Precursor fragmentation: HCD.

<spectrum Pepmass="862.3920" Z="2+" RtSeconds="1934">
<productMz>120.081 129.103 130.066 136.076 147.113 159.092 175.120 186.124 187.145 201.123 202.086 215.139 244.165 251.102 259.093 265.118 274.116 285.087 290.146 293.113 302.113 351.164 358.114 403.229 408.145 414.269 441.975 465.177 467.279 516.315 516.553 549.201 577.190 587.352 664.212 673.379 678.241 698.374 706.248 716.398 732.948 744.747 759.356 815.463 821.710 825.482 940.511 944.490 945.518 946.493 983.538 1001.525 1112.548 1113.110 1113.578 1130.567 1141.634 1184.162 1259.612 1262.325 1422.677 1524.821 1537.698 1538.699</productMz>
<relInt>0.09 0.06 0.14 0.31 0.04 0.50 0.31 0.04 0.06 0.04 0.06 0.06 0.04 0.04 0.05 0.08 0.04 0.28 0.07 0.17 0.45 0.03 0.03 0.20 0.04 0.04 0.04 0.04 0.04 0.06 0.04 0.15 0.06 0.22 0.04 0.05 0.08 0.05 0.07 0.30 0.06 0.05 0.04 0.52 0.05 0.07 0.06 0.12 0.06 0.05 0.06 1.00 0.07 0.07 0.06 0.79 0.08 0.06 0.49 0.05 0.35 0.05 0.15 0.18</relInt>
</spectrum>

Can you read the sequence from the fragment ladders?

In neutral form, the 2+ precursor at m/z 862.3920 has a mass of 1722.769 Da.

y series, C-terminal residue first, counted from water plus a proton (19.018):
y1 175.120: +156.102 = R
y2 290.146: +115.026 = D
y3 403.229: +113.083 = L/I
y4 516.315: +113.086 = L/I
y5 587.352: +71.037 = A
y6 716.398: +129.046 = E
y7 815.463: +99.065 = V
y(n) 1001.525: +186.062 = a gap consistent with W, or A + D, or E + G
y(n) 1130.567: +129.042 = E
y(n) 1259.612: +129.045 = E
y(n) 1422.677: +163.065 = Y
y(n) 1537.698: +115.021 = D
The last y ion falls 186.08 short of MH+, which corresponds to W

b series | from N-terminus | start H+ (1.007):
b2 302.113: +301.106 = a gap consistent with D + W
b3 465.177: +163.064 = Y

Combined: WDYEE[186.062 Da]VEALLDR. These steps give only the mass of each gap. Read L as L or I.

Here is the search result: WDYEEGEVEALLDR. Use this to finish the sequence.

186.062 = GE (calculated 186.064)
The peptide's calculated mass is 1722.774 Da.

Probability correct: 0.99
Annotated peaks:
136.076 → Y immonium
159.092 → W immonium
175.120 → y1
259.093 → EE internal
265.118 → YE-CO internal
274.116 → a2
290.146 → y2
293.113 → YE internal
302.113 → b2
403.229 → y3
465.177 → b3
516.315 → y4
587.352 → y5
716.398 → y6
815.463 → y7
1001.525 → y9
1112.548 → y10-H2O
1130.567 → y10
1259.612 → y11
1422.677 → y12
1537.698 → y13
1538.699 → y13 M+1